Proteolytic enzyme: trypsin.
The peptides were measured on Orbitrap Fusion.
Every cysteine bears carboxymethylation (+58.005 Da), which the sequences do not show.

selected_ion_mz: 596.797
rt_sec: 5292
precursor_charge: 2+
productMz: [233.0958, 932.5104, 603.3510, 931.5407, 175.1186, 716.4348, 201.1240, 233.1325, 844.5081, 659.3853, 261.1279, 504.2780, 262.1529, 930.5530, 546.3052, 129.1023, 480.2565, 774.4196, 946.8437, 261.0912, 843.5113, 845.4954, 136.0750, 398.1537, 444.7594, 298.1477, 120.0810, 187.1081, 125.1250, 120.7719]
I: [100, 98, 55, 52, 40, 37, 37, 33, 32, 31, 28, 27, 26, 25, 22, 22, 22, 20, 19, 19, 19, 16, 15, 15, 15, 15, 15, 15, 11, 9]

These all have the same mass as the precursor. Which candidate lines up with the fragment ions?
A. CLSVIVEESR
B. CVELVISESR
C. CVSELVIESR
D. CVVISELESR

Pick C, CVSELVIESR.

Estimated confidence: secure
Matched peaks: 175.1186 is y1; 262.1529 is y2; 504.2780 is y4; 603.3510 is y5; 716.4348 is y6; 932.5104 is y8; 261.0912 is b2; 233.0958 is a2; 187.1081 is int VS